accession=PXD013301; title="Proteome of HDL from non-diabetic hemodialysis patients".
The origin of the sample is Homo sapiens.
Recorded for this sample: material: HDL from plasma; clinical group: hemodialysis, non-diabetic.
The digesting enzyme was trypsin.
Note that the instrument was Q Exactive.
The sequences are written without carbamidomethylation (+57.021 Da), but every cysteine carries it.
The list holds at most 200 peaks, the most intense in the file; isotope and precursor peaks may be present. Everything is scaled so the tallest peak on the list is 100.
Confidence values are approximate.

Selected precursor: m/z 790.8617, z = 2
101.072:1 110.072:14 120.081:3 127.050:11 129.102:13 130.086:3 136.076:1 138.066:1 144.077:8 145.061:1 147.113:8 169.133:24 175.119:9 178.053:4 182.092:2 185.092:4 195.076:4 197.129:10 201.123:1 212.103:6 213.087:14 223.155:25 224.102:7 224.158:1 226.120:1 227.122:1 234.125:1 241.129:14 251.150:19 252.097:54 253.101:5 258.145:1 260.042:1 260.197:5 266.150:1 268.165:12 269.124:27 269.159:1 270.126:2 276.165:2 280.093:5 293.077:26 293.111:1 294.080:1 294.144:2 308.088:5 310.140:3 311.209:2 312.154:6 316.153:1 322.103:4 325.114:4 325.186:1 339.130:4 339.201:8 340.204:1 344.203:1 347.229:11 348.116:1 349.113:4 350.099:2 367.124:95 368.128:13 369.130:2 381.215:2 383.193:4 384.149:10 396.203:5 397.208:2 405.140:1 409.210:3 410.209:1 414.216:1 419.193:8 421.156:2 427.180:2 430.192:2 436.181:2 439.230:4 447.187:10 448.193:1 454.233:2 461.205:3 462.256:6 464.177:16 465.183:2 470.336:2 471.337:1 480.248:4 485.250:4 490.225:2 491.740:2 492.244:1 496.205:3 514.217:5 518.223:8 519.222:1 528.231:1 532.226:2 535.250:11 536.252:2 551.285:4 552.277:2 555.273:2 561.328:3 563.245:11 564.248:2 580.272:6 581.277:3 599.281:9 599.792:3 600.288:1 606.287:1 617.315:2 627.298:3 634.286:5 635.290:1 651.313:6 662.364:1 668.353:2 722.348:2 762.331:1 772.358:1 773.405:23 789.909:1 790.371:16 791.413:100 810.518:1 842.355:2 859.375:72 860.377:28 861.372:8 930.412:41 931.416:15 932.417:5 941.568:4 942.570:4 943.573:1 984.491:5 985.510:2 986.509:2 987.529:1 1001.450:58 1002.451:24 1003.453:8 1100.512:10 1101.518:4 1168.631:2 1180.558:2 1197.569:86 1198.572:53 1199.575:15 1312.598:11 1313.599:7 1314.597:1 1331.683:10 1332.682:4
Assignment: none found
Observed mass: 1579.709 Da